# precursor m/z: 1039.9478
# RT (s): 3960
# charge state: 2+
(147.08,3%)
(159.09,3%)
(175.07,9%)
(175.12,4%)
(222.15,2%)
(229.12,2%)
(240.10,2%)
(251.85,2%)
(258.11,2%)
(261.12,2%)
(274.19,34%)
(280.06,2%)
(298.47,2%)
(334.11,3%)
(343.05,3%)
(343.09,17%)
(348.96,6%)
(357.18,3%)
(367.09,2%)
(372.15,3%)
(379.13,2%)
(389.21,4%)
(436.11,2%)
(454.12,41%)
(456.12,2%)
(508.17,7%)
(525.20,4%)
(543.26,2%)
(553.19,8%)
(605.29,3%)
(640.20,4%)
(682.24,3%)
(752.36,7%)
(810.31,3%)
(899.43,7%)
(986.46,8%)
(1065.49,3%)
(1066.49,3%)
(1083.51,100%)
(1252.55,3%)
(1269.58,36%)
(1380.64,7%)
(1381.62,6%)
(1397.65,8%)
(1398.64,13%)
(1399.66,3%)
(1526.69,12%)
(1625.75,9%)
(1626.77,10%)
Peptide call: SSC[Trioxidation]QVEQWPSFFSEDVR, 90%
PTMs: trioxidation on C3
Intensity explained: 83%
Cleavages seen: 13 of 16
Source protein: Uncharacterized protein C17orf78 homolog (Gm11437, Q5QR91)
Position in protein: 24-40
Protein's organism: Mus musculus
Measured neutral mass: 2077.881 Da
Annotation: 175.12 -> y(1) | 274.19 -> y(2) | 389.21 -> y(3) | 605.29 -> y(5) | 752.36 -> y(6) | 899.43 -> y(7) | 986.46 -> y(8) | 1083.51 -> y(9) | 1269.58 -> y(10) | 1397.65 -> y(11) | 1526.69 -> y(12) | 1625.75 -> y(13) | 175.07 -> b(2) | 454.12 -> b(4) | 553.19 -> b(5) | 682.24 -> b(6) | 1065.49 -> y(9)-H2O | 1066.49 -> y(9)-NH3 | 1380.64 -> y(11)-NH3 | 436.11 -> b(4)-H2O | 147.08 -> a(2) | 525.20 -> a(5) | 229.12 -> int(VE) | 240.10 -> int(EQ-H2O) | 258.11 -> int(EQ) | 280.06 -> int(C[Trioxidation]Q) | 357.18 -> int(QVE) | 367.09 -> int(SC[Trioxidation]Q) | 379.13 -> int(C[Trioxidation]QV) | 508.17 -> int(C[Trioxidation]QVE) | 159.09 -> imm W | 1398.64 -> y(11) M+1

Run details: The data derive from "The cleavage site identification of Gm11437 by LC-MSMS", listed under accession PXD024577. Organism: Mus musculus. The sample: strain: Sf9 cells; material: purified protein from culture medium (gel band); genotype: expression of mouse Gm11437-FLAG-His; extract: in-gel digestion. Protease: trypsin. The mass spectrometer used for acquisition was Q Exactive.